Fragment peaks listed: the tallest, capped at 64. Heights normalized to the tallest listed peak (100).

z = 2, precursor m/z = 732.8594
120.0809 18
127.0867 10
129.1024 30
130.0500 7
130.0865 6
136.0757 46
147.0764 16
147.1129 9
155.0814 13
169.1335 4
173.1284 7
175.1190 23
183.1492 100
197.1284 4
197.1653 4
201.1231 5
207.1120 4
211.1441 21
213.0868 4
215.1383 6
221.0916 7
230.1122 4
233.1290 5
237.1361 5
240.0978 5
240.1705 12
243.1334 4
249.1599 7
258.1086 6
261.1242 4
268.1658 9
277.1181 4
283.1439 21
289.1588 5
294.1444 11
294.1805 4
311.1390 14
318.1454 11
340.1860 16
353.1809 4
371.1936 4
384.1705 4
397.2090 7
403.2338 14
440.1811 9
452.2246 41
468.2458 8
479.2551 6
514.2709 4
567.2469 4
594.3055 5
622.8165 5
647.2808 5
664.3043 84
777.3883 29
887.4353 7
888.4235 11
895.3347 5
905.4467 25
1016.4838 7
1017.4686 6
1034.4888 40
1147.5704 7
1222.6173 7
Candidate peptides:
1. YGPIEQLPDYNR (99%)
Modified residues: none
Elemental formula: C66H97N17O21
Calculated mass: 1463.7045 Da
Precursor error: -0.2 ppm
Intensity explained: 70%
Protein match: Cytochrome b-c1 complex subunit 1, mitochondrial (Uqcrc1, Q9CZ13)
Location: 459-470
Organism: Mus musculus
Specificity: one end was not made by the enzyme
Order not fixed by the main ion series: Y1-G2
Interpreted peaks: y1 = 175.1190; y2 = 289.1588; y3 = 452.2246; y4 = 567.2469; y5 = 664.3043; y6 = 777.3883; y7 = 905.4467; y8 = 1034.4888; y9 = 1147.5704; y10++ = 622.8165; b2 = 221.0916; b3 = 318.1454; y5-NH3 = 647.2808; y7-H2O = 887.4353; y7-NH3 = 888.4235; y8-H2O = 1016.4838; y8-NH3 = 1017.4686; internal-GP-CO = 127.0867; internal-GP = 155.0814; internal-PI-CO = 183.1492; internal-PI = 211.1441; internal-PD = 213.0868; internal-IE-CO = 215.1383; internal-EQ-CO = 230.1122; internal-EQ-H2O = 240.0978; internal-IE = 243.1334; internal-EQ = 258.1086; internal-GPI = 268.1658; internal-PIE = 340.1860; internal-IEQ-H2O = 353.1809; internal-IEQ = 371.1936; internal-GPIE = 397.2090; internal-PIEQ = 468.2458; imm. Y = 136.0757

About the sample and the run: The sample under study is from Mus musculus. Recorded for this sample: material: kidney mitochondrial membranes; genotype: wild type; health: healthy; time: age 4-5 weeks. Peptides were generated by digestion with trypsin. Instrument: Q Exactive HF; fragmentation: HCD.